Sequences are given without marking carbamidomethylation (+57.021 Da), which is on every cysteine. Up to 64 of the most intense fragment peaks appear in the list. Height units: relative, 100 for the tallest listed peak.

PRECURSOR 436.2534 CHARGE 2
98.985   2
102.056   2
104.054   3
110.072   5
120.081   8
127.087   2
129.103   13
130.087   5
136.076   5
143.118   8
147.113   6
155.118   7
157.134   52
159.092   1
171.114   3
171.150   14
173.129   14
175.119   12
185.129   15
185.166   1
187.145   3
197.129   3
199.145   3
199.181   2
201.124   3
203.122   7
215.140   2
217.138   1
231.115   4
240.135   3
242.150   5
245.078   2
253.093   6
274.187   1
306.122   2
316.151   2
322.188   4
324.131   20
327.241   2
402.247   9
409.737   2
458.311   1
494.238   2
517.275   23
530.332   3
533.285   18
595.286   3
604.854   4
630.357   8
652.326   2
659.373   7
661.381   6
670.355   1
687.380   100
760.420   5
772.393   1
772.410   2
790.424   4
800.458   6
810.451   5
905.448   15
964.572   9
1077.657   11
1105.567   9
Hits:
* ALGIS[Formyl]QVR: probable
PTMs: formylation on S5; Chemical formula: C37H66N12O12; Theoretical neutral mass: 870.4923 Da; Mass error: -0.1 ppm; Intensity explained: 48%; Bond coverage: 7 of 7; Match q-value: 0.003; Protein's organism: Enterobacter cloacae; Precursor neutral mass: 870.492 Da; Order taken from the database: none
Labelled peaks:
98.985   2 (unknown)
102.056   2 (unknown)
104.054   3 (unknown)
110.072   5 (unknown)
120.081   8 (unknown)
127.087   2 (unknown)
129.103   13 (unknown)
130.087   5 (unknown)
136.076   5 (unknown)
143.118   8 (int LG-CO)
147.113   6 (unknown)
155.118   7 (unknown)
157.134   52 (a2)
159.092   1 (unknown)
171.114   3 (int LG)
171.150   14 (unknown)
173.129   14 (unknown)
175.119   12 (y1)
185.129   15 (b2)
185.166   1 (unknown)
187.145   3 (unknown)
197.129   3 (unknown)
199.145   3 (unknown)
199.181   2 (unknown)
201.124   3 (unknown)
203.122   7 (unknown)
215.140   2 (unknown)
217.138   1 (unknown)
231.115   4 (unknown)
240.135   3 (unknown)
242.150   5 (b3)
245.078   2 (unknown)
253.093   6 (unknown)
274.187   1 (y2)
306.122   2 (unknown)
316.151   2 (unknown)
322.188   4 (unknown)
324.131   20 (unknown)
327.241   2 (unknown)
402.247   9 (y3)
409.737   2 (unknown)
458.311   1 (unknown)
494.238   2 (unknown)
517.275   23 (y4)
530.332   3 (unknown)
533.285   18 (unknown)
595.286   3 (unknown)
604.854   4 (unknown)
630.357   8 (y5)
652.326   2 (unknown)
659.373   7 (unknown)
661.381   6 (unknown)
670.355   1 (y6-NH3)
687.380   100 (y6)
760.420   5 (unknown)
772.393   1 (unknown)
772.410   2 (unknown)
790.424   4 (unknown)
800.458   6 (y7)
810.451   5 (unknown)
905.448   15 (unknown)
964.572   9 (unknown)
1077.657   11 (unknown)
1105.567   9 (unknown)

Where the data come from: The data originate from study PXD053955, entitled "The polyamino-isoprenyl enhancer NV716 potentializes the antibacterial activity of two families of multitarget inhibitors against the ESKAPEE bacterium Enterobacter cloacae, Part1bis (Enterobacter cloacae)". Taxon: Enterobacter cloacae. The sample: strain: ATCC 23355; material: cell lysate; extract: streptavidin enrichment of click-labelled proteins. Enzyme: trypsin. Spectra from Q Exactive Plus. Charge deconvolution was applied to those fragments whose charge was readable.